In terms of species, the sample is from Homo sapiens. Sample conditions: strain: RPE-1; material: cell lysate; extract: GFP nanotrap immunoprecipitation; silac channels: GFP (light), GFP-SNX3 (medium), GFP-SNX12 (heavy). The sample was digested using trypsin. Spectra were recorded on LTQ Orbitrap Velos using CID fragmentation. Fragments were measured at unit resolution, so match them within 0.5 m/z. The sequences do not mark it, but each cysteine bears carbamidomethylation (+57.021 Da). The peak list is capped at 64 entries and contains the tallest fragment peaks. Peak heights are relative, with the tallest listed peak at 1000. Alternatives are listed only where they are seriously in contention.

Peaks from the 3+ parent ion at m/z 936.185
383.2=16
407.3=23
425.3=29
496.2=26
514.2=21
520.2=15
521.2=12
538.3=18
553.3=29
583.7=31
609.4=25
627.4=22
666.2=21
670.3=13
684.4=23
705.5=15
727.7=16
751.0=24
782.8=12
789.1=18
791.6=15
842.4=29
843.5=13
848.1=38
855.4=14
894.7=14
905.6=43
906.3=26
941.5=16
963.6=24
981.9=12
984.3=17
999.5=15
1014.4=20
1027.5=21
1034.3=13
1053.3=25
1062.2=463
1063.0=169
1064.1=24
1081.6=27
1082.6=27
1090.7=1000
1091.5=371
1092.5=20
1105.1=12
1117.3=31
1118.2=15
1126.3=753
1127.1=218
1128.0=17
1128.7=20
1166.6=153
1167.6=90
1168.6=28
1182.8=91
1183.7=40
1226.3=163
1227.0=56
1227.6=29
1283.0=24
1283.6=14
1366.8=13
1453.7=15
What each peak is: 407.3 is y3, 842.4 is y7, 1166.6 is y10, 848.1 is y15++, 905.6 is y16++, 1062.2 is y19++, 1090.7 is y20++, 1126.3 is y21++, 1182.8 is y22++, 1226.3 is y23++, 1283.0 is y24++, 627.4 is b6, 684.4 is b7, 1081.6 is y20-H2O++, 1117.3 is y21-H2O++, 425.3 is b4-H2O, 609.4 is b6-H2O, 843.5 is y7 isotope, 1167.6 is y10 isotope
Sequences that fit:
1) ELISLAGPTDDIQSTVPQVHALNILR(+6.02) (confidence 99%)
Elemental formula: C117[13C]6H206N34O40
Calculated monoisotopic mass: 2805.5332 Da
Intensity explained: 65%
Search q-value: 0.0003
From protein: tRNA (32-2'-O)-methyltransferase regulator THADA (THADA, Q6YHU6)
Protein positions: 1190-1215
Precursor neutral mass: 2805.533 Da